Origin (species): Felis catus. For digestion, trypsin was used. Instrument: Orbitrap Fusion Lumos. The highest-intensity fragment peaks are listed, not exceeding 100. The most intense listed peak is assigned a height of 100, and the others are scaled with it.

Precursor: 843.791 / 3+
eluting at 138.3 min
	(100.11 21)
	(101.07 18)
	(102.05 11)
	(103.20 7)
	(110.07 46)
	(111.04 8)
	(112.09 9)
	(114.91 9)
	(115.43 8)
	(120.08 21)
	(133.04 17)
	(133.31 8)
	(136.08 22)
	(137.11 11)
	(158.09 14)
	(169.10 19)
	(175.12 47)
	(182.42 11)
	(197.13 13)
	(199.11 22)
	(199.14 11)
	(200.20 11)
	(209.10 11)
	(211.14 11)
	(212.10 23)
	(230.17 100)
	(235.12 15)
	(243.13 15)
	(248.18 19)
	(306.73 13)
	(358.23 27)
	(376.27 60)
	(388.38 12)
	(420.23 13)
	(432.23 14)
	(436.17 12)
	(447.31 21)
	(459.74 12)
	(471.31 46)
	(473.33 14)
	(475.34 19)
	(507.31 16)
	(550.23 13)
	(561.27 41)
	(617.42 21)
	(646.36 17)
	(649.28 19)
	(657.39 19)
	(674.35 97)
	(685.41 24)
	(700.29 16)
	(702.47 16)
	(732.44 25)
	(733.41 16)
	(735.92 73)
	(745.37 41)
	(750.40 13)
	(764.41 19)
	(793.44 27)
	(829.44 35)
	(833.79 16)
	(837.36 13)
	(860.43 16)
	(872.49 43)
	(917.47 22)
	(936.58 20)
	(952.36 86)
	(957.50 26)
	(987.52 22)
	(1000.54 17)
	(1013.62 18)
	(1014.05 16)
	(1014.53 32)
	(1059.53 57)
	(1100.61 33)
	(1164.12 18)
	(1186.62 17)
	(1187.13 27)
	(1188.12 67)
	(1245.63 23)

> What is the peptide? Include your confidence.
(tmt)-GALWGTEDITRLDAAGGLQSLR (confidence 99%)

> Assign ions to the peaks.
101.07 → immonium Q
102.05 → immonium E
112.09 → immonium R-NH3
158.09 → y1-NH3
175.12 → y1
230.17 → whole tag
358.23 → b2
471.31 → b3
657.39 → b4
735.92 → y14++
793.44 → y15++
829.44 → b13++
872.49 → y9
957.50 → b17++
987.52 → y10
1059.53 → b8
1100.61 → y11

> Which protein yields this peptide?
Aspartate dehydrogenase domain-containing protein (A0ABI8AKT2), residues 236 to 257 (not unique: other genes encoding it, 2).

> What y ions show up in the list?
y1, y9, y10, y11, y14 and y15.

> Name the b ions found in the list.
b2, b3, b4, b8, b13 and b17.

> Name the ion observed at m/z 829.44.
The peak at m/z 829.44 is the ion b13++, which here means the first 13 residues (GALWGTEDITRLD), charge 2+.